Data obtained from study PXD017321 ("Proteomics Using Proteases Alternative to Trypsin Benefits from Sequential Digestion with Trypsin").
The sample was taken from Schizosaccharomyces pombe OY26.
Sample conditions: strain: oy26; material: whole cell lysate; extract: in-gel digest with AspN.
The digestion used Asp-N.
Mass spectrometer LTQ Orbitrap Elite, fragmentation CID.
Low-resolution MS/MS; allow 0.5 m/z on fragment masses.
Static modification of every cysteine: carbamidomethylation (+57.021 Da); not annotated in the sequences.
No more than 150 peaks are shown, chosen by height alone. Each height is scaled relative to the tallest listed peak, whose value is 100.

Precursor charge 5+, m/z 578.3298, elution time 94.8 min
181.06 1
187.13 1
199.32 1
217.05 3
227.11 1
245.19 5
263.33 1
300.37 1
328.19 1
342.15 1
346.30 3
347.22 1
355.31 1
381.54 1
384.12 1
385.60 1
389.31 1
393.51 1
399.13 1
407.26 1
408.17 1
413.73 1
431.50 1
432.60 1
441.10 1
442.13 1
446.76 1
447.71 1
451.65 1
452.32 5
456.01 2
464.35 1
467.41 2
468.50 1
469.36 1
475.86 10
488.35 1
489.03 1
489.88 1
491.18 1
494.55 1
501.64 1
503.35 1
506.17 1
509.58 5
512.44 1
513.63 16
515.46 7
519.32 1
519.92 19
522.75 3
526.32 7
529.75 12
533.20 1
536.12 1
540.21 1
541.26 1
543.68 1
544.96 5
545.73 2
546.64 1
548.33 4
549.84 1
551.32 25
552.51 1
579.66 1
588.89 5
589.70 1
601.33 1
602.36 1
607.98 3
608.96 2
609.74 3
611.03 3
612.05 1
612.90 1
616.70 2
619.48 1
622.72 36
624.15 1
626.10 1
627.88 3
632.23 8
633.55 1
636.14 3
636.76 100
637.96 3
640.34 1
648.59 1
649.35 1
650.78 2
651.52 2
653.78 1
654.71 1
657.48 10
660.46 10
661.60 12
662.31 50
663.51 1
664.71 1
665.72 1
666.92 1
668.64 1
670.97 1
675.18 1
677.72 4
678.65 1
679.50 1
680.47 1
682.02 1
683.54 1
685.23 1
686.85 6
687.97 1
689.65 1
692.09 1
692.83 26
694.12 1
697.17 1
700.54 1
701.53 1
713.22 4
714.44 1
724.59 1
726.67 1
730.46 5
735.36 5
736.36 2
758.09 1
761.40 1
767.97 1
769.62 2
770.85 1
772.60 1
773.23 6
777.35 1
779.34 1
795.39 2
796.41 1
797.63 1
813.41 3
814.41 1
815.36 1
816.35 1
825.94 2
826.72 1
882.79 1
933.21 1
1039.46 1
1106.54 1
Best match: DETPEKLPLTILLAHKLNAAMSVARR
Reliability: 0.99
Runners-up: none close
Formula: C127H219N37O37S
Precursor error: +0.4 ppm
Share of listed intensity explained: 27%
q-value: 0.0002
Source protein: S-adenosylmethionine synthase (sam1, O60198)
Location: 131-156
Protein's organism: Schizosaccharomyces pombe
Residues whose order the peaks leave open: D1-E2, P4-L7, A14-R26
Ions assigned: 217.05 (a2), 245.19 (b2), 346.30 (b3), 475.86 (y13(3+)), 513.63 (y14(3+)), 551.32 (y15(3+)), 588.89 (y16(3+)), 622.72 (y17(3+)), 660.46 (y18(3+)), 692.83 (y19(3+)), 713.22 (y13(2+)), 769.62 (y14(2+)), 813.41 (b7), 814.41 (b7 13C)